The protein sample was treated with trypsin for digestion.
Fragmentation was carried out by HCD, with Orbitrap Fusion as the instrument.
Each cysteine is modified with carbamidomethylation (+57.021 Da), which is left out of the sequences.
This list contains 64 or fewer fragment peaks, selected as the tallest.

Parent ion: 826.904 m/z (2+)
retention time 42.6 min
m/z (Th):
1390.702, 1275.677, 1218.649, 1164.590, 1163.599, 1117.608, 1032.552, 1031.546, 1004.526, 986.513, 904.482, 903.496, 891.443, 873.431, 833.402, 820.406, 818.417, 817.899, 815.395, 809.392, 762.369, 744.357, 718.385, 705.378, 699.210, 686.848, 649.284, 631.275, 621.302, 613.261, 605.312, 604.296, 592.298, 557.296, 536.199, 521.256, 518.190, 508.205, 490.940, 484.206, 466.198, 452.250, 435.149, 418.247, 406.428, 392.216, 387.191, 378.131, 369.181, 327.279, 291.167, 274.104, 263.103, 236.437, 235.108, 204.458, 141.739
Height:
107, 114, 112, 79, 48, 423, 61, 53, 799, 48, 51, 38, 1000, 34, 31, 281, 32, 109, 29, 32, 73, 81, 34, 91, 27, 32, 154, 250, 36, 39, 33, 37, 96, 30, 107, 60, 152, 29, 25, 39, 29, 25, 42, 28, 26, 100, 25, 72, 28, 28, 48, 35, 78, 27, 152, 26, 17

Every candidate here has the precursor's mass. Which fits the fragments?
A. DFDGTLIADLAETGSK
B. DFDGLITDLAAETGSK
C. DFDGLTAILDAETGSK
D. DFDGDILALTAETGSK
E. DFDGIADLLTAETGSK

A fits best. Matched b and y ions: 19 for A, 12 for B, 14 for C, 10 for D and 10 for E.

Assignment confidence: secure
Fragment ions:
- 235.108: a(2)
- 263.103: b(2)
- 274.104: internal-DGT
- 291.167: y(3)
- 378.131: b(3)
- 392.216: y(4)
- 435.149: b(4)
- 508.205: a(5)
- 518.190: b(5)-H2O
- 521.256: y(5)
- 536.199: b(5)
- 592.298: y(6)
- 631.275: b(6)-H2O
- 649.284: b(6)
- 686.848: y(14)-H2O++
- 705.378: y(7)
- 744.357: b(7)-H2O
- 762.369: b(7)
- 815.395: b(8)-H2O
- 817.899: prec-H2O++
- 820.406: y(8)
- 833.402: b(8)
- 873.431: y(9)-H2O
- 891.443: y(9)
- 986.513: y(10)-H2O
- 1004.526: y(10)
- 1117.608: y(11)
- 1218.649: y(12)
- 1275.677: y(13)
- 1390.702: y(14)